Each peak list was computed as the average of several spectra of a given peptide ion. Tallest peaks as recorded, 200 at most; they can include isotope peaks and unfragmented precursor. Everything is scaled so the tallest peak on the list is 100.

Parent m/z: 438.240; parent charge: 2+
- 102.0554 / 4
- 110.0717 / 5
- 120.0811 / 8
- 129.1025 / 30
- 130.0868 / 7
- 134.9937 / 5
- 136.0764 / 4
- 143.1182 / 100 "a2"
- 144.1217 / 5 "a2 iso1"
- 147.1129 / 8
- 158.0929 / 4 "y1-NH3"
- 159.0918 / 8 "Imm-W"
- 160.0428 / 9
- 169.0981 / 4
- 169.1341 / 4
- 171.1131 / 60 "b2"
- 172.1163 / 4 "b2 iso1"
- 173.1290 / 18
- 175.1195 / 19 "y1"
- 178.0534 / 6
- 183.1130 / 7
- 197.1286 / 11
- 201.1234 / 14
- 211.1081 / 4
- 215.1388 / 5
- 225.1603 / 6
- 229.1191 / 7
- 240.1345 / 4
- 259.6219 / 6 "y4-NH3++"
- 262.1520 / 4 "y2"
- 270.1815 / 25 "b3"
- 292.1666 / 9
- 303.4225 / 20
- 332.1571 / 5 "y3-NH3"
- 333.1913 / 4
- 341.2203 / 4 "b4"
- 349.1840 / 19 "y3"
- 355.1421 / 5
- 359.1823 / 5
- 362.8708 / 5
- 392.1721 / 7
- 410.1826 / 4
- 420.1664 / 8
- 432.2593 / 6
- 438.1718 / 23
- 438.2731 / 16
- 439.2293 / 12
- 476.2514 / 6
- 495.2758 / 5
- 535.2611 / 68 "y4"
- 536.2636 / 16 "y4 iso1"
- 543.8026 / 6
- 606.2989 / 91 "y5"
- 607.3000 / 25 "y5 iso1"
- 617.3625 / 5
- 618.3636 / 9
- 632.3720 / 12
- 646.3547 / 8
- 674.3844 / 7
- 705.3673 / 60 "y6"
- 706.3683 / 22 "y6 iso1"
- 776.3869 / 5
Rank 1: GIVAWSSR, 99%
Formula: C39H62N12O11; Intensity explained: 60%

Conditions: The sample originates from Escherichia coli. MS2 fragmentation method: HCD.